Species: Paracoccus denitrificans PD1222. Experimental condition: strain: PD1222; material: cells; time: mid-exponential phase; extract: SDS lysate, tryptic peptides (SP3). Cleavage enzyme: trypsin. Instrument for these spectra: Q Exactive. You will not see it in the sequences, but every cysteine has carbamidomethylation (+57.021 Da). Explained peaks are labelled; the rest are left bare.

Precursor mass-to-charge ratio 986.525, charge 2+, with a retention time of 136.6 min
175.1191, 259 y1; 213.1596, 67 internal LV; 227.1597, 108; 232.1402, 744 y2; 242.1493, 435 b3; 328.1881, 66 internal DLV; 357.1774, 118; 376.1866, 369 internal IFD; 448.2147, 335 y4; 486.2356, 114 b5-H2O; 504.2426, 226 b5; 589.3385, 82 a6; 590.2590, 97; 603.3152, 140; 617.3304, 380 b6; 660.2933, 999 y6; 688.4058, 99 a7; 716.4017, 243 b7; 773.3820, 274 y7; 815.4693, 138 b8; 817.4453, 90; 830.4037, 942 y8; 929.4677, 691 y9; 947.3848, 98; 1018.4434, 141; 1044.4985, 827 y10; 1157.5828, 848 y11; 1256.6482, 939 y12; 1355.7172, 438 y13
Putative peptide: GAIFDLVVLDVGLPDTDGR - confident, 99%
Matched intensity: 92% | Cleavages seen: 13 of 18 | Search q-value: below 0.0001 | Organism: Paracoccus denitrificans | Residues whose order the peaks leave open: G1-I3, F4-D5, P14-D15, T16-D17